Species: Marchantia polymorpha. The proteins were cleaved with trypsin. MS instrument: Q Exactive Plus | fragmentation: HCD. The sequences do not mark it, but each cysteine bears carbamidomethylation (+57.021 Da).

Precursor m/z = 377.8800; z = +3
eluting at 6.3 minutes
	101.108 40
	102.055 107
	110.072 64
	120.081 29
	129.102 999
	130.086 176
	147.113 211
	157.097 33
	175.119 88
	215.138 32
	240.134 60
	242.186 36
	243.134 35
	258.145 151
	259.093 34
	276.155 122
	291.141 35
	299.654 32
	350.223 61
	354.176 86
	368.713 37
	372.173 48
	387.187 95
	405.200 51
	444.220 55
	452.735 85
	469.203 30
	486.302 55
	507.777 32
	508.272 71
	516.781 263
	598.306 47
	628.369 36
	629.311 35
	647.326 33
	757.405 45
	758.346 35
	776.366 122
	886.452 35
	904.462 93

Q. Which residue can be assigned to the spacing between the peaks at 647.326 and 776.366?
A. The distance between the peaks is 129.040, which fits the residue mass of glutamate (E), 129.043.

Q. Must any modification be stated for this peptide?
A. Nope.

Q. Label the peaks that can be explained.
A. 101.11 = immonium K; 102.06 = immonium E; 129.10 = y(1)-H2O; 130.09 = y(1)-NH3; 147.11 = y(1); 215.14 = int EL-CO; 243.13 = int EL; 258.15 = y(2)-H2O; 259.09 = int EE; 276.16 = y(2); 372.17 = int EEL; 387.19 = y(3)-H2O; 405.20 = y(3); 444.22 = y(7)-NH3²⁺; 452.74 = y(7)²⁺; 507.78 = y(8)-H2O²⁺; 508.27 = y(8)-NH3²⁺; 516.78 = y(8)²⁺; 629.31 = y(5)-H2O; 647.33 = y(5); 776.37 = y(6); 886.45 = y(7)-H2O; 904.46 = y(7)

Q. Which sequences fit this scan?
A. VKKEELEEK
Match confidence: 99%